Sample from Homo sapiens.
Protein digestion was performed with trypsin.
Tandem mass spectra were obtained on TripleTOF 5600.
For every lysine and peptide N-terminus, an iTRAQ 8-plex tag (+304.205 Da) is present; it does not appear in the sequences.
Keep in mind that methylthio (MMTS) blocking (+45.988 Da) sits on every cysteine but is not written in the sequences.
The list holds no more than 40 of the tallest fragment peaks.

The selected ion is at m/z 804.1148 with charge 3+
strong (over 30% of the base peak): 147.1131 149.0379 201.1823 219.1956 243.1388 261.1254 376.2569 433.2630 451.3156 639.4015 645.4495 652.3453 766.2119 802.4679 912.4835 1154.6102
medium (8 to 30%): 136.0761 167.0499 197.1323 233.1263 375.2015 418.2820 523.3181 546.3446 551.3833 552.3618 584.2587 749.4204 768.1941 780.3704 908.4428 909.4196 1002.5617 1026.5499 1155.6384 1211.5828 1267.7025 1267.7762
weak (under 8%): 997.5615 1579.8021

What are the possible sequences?
AFEPYLEILEVYSTK
Probability correct: 0.99
Other contenders: none found

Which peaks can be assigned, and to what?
[(136.0761, "imm Y"), (376.2569, "b1"), (451.3156, "y1"), (523.3181, "b2"), (552.3618, "y2"), (639.4015, "y3"), (749.4204, "b4"), (802.4679, "y4"), (912.4835, "b5"), (1154.6102, "b7"), (1267.7025, "b8")]